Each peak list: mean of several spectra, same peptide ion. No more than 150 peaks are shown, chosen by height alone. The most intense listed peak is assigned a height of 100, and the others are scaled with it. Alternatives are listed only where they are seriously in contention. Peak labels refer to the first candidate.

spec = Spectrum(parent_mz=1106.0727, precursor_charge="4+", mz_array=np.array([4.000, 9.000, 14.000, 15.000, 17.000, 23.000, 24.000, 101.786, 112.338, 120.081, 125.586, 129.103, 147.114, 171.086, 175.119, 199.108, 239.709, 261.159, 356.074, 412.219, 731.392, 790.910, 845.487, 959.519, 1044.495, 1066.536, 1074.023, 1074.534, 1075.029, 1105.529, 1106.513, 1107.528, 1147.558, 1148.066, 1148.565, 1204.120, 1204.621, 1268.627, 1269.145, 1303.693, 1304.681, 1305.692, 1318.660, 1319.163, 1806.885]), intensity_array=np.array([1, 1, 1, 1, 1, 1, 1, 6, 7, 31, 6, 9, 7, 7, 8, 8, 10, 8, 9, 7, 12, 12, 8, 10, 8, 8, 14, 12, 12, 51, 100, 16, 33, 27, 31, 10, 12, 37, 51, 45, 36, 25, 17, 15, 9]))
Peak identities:
ion	m/z
b22++ isotope	1269.145
y12	1303.693
b22++	1268.627
y12 isotope	1304.681
b20++	1147.558
F immonium	120.081
b20++ 2nd isotope	1148.565
b20++ isotope	1148.066
y12 2nd isotope	1305.692
b19++	1074.023
b21++ isotope	1204.621
b19++ 2nd isotope	1075.029
b7	731.392
b19++ isotope	1074.534
b21++	1204.120
b26+++	959.519
b16	1806.885
y1-H2O	129.103
internal PT	199.108
internal FI	261.159
y1	147.114
Peptide matches:
* KFAGIDVFDIEVDELDPDKFIEVVAALEPTFGGINLEDIK, probability 60%
* something else, probability 40%

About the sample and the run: The sample was obtained from Escherichia coli. Ion dissociation was performed by HCD.